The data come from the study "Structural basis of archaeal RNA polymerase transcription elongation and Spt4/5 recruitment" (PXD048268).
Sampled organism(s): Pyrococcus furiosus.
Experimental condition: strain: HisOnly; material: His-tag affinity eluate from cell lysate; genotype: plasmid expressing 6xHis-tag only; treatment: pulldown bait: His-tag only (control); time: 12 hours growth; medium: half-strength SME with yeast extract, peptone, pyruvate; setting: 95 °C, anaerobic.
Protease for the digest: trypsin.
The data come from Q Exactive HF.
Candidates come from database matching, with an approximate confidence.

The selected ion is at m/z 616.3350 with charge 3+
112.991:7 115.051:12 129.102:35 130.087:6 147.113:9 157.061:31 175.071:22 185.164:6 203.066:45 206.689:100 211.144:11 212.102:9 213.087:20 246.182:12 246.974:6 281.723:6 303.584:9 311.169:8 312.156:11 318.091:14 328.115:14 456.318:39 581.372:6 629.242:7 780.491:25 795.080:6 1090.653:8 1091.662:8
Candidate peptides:
* SDDPDVKPVNPNIPIVK, probability 99%
Mods: none; Elemental formula: C82H135N21O27; Calculated monoisotopic mass: 1845.9836 Da; Mass error: -0.2 ppm; Explained intensity: 53%; Bond coverage: 8 of 16; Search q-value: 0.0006; From protein: DNA-directed RNA polymerase subunit Rpo3 (rpo3, Q8U0E4); Protein positions: 108-124; Protein's organism: Pyrococcus furiosus; Precursor neutral mass: 1845.983 Da
Fragment annotation: y1-H2O 129.102; y1-NH3 130.087; y1 147.113; a2 175.071; b2 203.066; y2 246.182; internal PVN 311.169; internal PDV 312.156; b3 318.091; internal DDP 328.115; y4 456.318; b6 629.242; y7 780.491; y10 1090.653; y10 isotope 1091.662